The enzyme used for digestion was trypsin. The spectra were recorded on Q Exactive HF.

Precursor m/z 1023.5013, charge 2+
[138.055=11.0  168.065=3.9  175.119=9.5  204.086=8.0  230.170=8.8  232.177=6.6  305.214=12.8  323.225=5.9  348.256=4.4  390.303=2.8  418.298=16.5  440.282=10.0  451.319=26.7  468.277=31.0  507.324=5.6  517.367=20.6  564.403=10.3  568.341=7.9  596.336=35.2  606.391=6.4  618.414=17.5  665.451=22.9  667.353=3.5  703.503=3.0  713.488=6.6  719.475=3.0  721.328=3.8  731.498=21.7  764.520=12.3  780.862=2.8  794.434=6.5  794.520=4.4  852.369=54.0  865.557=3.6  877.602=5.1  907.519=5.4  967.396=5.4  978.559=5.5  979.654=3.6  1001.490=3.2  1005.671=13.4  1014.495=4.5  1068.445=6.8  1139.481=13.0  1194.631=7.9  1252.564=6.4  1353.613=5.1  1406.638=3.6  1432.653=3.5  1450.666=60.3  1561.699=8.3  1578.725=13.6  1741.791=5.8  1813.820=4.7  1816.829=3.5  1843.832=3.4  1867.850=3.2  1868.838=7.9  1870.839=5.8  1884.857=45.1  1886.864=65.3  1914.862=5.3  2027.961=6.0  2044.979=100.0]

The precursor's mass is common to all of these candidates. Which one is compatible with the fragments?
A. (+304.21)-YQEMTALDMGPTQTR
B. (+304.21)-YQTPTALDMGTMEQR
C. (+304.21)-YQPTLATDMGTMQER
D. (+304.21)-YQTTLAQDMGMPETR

The peptide is (+304.21)-YQPTLATDMGTMQER (C). The b and y ions that match come to 5 for A, 11 for B, 16 for C and 5 for D.

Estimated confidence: secure, 99%
Labelled peaks:
  1450.666 y13
  852.369 y7
  596.336 b2
  468.277 b1
  1578.725 y14
  1139.481 y10
  305.214 intact tag
  440.282 a1
  175.119 y1
  1561.699 y14-17
  568.341 a2
  1194.631 b8
  1068.445 y9
  794.434 b4
  1252.564 y11
  978.559 b6
  967.396 y8
  907.519 b5
  1353.613 y12
  1014.495 parent-18^2
  721.328 y6
  1432.653 y13-18
  780.862 y14-18^2